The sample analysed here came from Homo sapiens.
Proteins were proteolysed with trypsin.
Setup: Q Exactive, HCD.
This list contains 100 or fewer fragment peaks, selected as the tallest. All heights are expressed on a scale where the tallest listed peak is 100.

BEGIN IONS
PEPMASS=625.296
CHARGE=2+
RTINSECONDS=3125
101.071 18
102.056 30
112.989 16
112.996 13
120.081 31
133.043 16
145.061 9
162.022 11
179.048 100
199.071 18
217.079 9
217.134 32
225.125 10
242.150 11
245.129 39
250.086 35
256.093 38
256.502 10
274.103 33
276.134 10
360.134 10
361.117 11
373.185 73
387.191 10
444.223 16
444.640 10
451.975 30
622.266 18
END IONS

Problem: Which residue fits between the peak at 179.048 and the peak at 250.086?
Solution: Gap of 71.038 observed, consistent with residue mass 71.037 for alanine (A).

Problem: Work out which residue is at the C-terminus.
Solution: C, cysteine.

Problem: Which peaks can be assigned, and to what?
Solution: 179.048 (y1 +C[+57.0215]), 250.086 (y2 +A), 622.266 (y5 +PFQ), 145.061 (b2 +GS), 274.103 (b3 +E), 387.191 (b4 +L), 360.134 (y3-H2O), 361.117 (y3-NH3), 256.093 (b3-H2O), 217.134 (internal-PF-CO), 242.150 (internal-LQ), 245.129 (internal-PF), 276.134 (internal-FQ), 373.185 (internal-PFQ), 444.223 (internal-PFQA), 101.071 (imm. Q), 102.056 (imm. E), 120.081 (imm. F), 133.043 (imm. C(cam))

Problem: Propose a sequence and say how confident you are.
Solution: {"GSELQLPFQAC[+57.0215]": "99%"}

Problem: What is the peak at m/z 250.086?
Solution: The ion at m/z 250.086 is y2, corresponding to the last 2 residues (AC), charge 1+.

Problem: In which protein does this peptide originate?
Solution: Pre-mRNA-processing-splicing factor 8 (PRPF8, Q6P2Q9), residues 1886 to 1896.